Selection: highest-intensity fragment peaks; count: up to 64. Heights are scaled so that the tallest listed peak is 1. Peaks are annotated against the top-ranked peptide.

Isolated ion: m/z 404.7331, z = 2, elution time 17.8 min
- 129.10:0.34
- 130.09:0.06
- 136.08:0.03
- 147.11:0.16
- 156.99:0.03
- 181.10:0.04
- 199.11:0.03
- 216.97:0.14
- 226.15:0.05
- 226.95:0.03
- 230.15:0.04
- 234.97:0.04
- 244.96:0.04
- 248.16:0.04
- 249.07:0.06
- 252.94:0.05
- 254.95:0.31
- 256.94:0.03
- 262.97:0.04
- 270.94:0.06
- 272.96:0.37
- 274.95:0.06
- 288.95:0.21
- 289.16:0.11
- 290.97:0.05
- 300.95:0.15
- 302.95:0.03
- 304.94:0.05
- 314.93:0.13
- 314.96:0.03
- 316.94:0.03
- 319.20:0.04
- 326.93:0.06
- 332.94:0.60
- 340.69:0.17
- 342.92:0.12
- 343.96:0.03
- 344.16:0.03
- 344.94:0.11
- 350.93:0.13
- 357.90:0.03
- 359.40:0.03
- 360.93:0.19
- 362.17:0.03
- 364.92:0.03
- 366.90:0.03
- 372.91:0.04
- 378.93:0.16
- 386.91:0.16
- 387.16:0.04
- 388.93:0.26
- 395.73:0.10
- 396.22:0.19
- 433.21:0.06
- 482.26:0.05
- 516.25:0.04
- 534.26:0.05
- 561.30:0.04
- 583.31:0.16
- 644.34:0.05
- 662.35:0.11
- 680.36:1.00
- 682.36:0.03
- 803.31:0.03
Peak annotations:
- y(1)-H2O, 129.10
- y(1)-NH3, 130.09
- immonium Y, 136.08
- y(1), 147.11
- b(2), 226.15
- y(2)-H2O, 230.15
- y(2), 248.16
- y(3), 319.20
- y(6) 2+, 340.69
- int PTY-H2O, 344.16
- int PTY, 362.17
- precursor-H2O 2+, 395.73
- precursor-NH3 2+, 396.22
- int PTYA, 433.21
- y(4), 482.26
- int PTYAT, 534.26
- b(5), 561.30
- y(5), 583.31
- b(6)-H2O, 644.34
- b(6), 662.35
- y(6), 680.36
Rank 1: KPTYATK
Confidence in the match: very high
Modifications: none
Mass error: +3.2 ppm
Bonds covered: 6 of 6
Neutral mass: 807.452 Da
Order not fixed by the main ion series: none

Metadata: Sample origin: Homo sapiens. For these spectra the fragmentation method was HCD.